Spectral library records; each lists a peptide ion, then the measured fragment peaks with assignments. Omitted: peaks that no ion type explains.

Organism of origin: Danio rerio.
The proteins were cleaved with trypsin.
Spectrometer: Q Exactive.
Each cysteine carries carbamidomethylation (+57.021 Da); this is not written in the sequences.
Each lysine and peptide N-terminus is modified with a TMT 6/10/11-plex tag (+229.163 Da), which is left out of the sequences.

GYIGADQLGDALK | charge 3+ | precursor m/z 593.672
x:101.072, relInt:0.205, ion:imm(Q) / x:159.077, relInt:0.048, ion:int AD-28 / x:187.072, relInt:0.115, ion:int AD / x:230.170, relInt:0.603, ion:whole tag / x:244.093, relInt:0.282, ion:int DQ
x:286.140, relInt:0.051, ion:int LGD / x:287.192, relInt:0.159, ion:b1 / x:357.177, relInt:0.052, ion:int DQL / x:376.276, relInt:1.000, ion:y1 / x:422.260, relInt:0.236, ion:a2
x:450.255, relInt:0.731, ion:b2 / x:489.360, relInt:0.476, ion:y2 / x:535.345, relInt:0.196, ion:a3 / x:560.397, relInt:0.405, ion:y3 / x:563.339, relInt:0.481, ion:b3
x:620.361, relInt:0.901, ion:b4 / x:663.404, relInt:0.192, ion:a5 / x:675.424, relInt:0.140, ion:y4 / x:691.398, relInt:0.466, ion:b5 / x:732.446, relInt:0.460, ion:y5
x:806.425, relInt:0.780, ion:b6 / x:845.531, relInt:0.052, ion:y6 / x:906.490, relInt:0.113, ion:a7 / x:934.483, relInt:0.334, ion:b7
Match probability: 99%

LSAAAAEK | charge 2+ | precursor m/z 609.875
x:102.056, relInt:0.044, ion:imm(E) / x:230.170, relInt:1.000, ion:whole tag / x:315.259, relInt:0.059, ion:a1 / x:343.255, relInt:0.058, ion:b1 / x:376.276, relInt:0.286, ion:y1
x:430.287, relInt:0.043, ion:b2 / x:473.329, relInt:0.040, ion:a3 / x:501.324, relInt:0.069, ion:b3 / x:505.320, relInt:0.026, ion:y2 / x:572.362, relInt:0.068, ion:b4
x:576.357, relInt:0.044, ion:y3 / x:643.399, relInt:0.042, ion:b5 / x:843.478, relInt:0.051, ion:b7 / x:876.499, relInt:0.040, ion:y7
Match probability: 99%

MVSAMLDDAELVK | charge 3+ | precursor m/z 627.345
x:230.171, relInt:0.547, ion:whole tag / x:361.210, relInt:0.187, ion:b1 / x:376.276, relInt:0.946, ion:y1 / x:475.345, relInt:0.818, ion:y2 / x:529.304, relInt:0.158, ion:b3-18
x:547.311, relInt:0.178, ion:b3 / x:588.429, relInt:0.199, ion:y3 / x:590.354, relInt:0.164, ion:a4 / x:600.338, relInt:0.172, ion:b4-18 / x:618.348, relInt:0.801, ion:b4
x:749.392, relInt:1.000, ion:b5
Match probability: 99%

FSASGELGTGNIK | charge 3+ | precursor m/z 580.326
x:102.055, relInt:0.129, ion:imm(E) / x:120.081, relInt:0.083, ion:imm(F) / x:159.077, relInt:0.110, ion:int SA / x:187.071, relInt:0.068, ion:int GE / x:230.170, relInt:0.864, ion:whole tag
x:349.244, relInt:0.076, ion:a1 / x:376.276, relInt:1.000, ion:y1 / x:377.239, relInt:0.141, ion:b1 / x:464.271, relInt:0.212, ion:b2 / x:489.360, relInt:0.274, ion:y2
x:507.313, relInt:0.075, ion:a3 / x:535.308, relInt:0.204, ion:b3 / x:594.345, relInt:0.059, ion:a4 / x:603.403, relInt:0.151, ion:y3 / x:622.340, relInt:0.259, ion:b4
x:643.397, relInt:0.083, ion:y4-17 / x:660.424, relInt:0.218, ion:y4 / x:661.352, relInt:0.071, ion:b5-18 / x:679.361, relInt:0.399, ion:b5 / x:780.408, relInt:0.366, ion:a6
x:808.403, relInt:0.767, ion:b6 / x:818.488, relInt:0.076, ion:y6 / x:921.487, relInt:0.072, ion:b7
Match probability: 99%